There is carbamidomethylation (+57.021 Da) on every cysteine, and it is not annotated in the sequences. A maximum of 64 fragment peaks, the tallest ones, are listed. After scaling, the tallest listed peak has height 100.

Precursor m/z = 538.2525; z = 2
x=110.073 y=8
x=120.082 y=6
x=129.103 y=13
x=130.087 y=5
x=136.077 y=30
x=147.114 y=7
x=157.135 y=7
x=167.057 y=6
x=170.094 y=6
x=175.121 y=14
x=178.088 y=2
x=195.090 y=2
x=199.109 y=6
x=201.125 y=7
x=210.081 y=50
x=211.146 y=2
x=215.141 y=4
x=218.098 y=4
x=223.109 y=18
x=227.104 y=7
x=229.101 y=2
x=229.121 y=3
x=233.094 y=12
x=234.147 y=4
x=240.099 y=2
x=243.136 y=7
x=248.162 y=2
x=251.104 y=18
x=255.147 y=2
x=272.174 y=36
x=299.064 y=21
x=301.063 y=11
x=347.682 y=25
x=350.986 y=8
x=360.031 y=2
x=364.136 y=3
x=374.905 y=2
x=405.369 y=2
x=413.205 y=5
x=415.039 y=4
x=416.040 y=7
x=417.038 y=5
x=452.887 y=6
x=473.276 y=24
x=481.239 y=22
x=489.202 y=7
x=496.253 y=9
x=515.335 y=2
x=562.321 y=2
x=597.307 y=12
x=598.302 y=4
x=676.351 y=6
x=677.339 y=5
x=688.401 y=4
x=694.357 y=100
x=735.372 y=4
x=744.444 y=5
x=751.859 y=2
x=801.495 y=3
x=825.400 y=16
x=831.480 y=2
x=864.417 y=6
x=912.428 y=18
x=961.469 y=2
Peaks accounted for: {"y6": 694.357, "Y immonium": 136.077, "y6++": 347.682, "b2": 251.104, "y8": 912.428, "a2": 223.109, "y7": 825.400, "y1": 175.121, "b2-H2O": 233.094, "y5": 597.307, "y4": 496.253, "int(PT)": 199.109, "y6-H2O": 676.351, "F immonium": 120.082, "y6-NH3": 677.339, "y7++": 413.205, "b3-H2O": 364.136, "int(MP)": 229.101}
Sequence: YSMPTSSFR 99%
Chemical formula: C47H70N12O15S | Error: +9.3 ppm | Cleavages seen: 6 of 8 | Observed mass: 1074.490 Da

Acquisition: Material from Homo sapiens was analysed. Fragmentation used: HCD.